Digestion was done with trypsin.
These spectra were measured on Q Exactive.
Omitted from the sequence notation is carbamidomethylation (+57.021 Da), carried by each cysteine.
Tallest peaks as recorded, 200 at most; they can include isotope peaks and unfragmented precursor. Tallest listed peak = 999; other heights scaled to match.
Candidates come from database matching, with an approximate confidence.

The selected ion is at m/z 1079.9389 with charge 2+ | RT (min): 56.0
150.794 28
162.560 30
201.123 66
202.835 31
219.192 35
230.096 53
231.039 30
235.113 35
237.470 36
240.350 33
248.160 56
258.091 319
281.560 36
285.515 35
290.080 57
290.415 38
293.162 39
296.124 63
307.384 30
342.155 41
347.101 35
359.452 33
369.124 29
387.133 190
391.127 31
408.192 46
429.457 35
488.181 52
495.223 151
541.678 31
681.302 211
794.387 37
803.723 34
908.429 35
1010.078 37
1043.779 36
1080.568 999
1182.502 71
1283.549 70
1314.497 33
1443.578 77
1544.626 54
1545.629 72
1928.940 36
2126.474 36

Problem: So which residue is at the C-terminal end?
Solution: Lysine, i.e. K.

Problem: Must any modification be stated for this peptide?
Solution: Modifications to report: none.

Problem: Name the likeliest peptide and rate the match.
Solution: VEPCETCTCNGGLWSCTK, probability 0.99

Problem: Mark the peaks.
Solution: 681.30 y5, 387.13 int(EPC), 495.22 y4, 1443.58 y12, 1545.63 y13+i, 1182.50 y10, 1283.55 y11, 201.12 a2, 248.16 y2, 1544.63 y13, 488.18 int(PCET), 408.19 y3, 794.39 y6, 908.43 y8, 391.13 int(CET), 369.12 int(EPC-H2O)